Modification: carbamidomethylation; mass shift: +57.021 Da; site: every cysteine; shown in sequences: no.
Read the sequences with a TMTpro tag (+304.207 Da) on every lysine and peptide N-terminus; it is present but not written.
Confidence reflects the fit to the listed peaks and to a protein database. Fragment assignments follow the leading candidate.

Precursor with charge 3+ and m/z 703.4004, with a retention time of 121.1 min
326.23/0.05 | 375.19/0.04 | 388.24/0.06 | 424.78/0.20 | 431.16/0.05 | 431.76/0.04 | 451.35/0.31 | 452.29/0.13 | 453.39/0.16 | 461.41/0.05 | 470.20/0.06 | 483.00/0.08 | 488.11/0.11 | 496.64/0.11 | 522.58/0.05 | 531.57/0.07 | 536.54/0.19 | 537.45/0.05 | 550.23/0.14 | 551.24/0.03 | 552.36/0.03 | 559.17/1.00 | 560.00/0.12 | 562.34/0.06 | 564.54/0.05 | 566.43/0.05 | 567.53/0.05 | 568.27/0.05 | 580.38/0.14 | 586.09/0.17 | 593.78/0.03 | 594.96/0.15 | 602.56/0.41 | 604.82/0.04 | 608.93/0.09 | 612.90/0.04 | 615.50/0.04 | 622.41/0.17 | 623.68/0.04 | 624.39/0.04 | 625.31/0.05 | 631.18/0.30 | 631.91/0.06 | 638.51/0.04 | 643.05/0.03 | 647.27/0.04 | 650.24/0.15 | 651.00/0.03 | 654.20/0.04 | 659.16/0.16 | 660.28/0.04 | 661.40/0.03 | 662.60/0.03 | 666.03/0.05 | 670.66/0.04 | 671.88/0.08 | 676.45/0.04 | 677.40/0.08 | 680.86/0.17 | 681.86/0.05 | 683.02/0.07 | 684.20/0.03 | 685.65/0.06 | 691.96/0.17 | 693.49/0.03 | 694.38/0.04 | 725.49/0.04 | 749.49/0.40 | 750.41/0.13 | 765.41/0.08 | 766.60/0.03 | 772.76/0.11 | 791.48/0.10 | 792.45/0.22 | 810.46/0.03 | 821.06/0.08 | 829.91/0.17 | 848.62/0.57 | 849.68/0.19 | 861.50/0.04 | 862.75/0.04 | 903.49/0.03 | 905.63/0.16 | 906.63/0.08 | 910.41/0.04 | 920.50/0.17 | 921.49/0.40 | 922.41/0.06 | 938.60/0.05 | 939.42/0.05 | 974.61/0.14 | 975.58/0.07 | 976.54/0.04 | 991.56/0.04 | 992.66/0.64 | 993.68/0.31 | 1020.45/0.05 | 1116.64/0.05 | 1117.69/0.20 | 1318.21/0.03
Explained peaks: y7++ = 559.17 | b7 = 992.66 | b5 = 848.62 | y8++ or b3 = 602.56 | b4 = 749.49 | y1 = 451.35 | b7 iso1 = 993.68 | y9++ = 631.18 | b8-H2O++ = 536.54 | b5 iso1 = 849.68 | b13++ = 829.91 | b9-H2O++ = 586.09 | y5 = 920.50 | b6 = 905.63 | b6++ = 453.39 | b9++ = 594.96 | y2 = 580.38 | b7-H2O = 974.61 | b4 iso1 = 750.41 | y1 iso1 = 452.29 | b7-H2O++ = 488.11 | y4 = 791.48 | b6 iso1 = 906.63 | b12++ = 765.41 | y3-NH3 = 677.40 | b7-H2O iso1 = 975.58 | b2 = 531.57 | y7 = 1116.64 | y3 = 694.38 | y3-H2O = 676.45 | y5-NH3 = 903.49
Rank 1: IIAFVGSPVED[Dehydrated]NEK (50%); alternatively IIAFVGSPVE[Dehydrated]DNEK (30%); alternatively something else (20%)
The fragments leave the site open.

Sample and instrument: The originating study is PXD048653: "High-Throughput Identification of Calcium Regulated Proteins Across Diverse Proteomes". The sample material stems from Homo sapiens. Recorded for this sample: strain: HEK293T; material: cell lysate, soluble fraction after heating; treatment: thermal gradient 42-62 °C (PISA); fraction: 2. Digestion: trypsin. The instrument in this experiment was Orbitrap Eclipse; ions were fragmented by CID. Fragments were measured at unit resolution, so match them within 0.5 m/z.